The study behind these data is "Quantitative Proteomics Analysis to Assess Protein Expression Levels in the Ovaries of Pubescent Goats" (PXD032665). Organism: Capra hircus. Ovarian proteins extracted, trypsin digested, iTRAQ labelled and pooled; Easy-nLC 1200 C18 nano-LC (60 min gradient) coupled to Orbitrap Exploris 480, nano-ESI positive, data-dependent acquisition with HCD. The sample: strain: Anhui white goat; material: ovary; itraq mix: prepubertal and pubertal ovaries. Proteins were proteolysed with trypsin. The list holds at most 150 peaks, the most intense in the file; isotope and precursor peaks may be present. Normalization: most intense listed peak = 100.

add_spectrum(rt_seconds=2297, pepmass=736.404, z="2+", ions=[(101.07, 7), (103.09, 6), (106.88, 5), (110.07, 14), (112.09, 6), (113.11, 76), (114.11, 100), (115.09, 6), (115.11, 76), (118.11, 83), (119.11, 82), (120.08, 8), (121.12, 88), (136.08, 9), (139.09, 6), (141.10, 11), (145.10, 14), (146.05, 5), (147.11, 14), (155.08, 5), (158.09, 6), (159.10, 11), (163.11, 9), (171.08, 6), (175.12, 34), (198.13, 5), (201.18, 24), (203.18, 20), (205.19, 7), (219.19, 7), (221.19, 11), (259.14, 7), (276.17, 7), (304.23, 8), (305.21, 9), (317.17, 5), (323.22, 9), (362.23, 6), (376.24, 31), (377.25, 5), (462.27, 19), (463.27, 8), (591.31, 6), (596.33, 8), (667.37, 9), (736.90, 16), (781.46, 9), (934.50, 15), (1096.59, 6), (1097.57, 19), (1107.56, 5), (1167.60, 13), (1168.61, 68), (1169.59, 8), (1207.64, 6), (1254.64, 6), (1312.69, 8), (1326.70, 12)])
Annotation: 175.12 y1 | 276.17 y2 | 462.27 y4 | 591.31 y5 | 376.24 b1 | 596.33 b3 | 667.37 b4 | 1097.57 b8 | 158.09 y1-17 | 259.14 y2-17 | 112.09 immonium R-17 | 136.08 immonium Y | 305.21 intact tag | 113.11 reporter | 114.11 reporter | 115.11 reporter | 118.11 reporter | 119.11 reporter | 121.12 reporter | 377.25 b1 isotope | 463.27 y4 isotope
Ranking:
  [iTRAQ8plex]-AYGALTESVTR, 99%
Chemical formula: C57[13C]7H106N17[15N]O21
Backbone bonds with an ion: 8 of 10
Taxon: Capra hircus
Residues whose order the peaks leave open: Y2-G3, L5-T6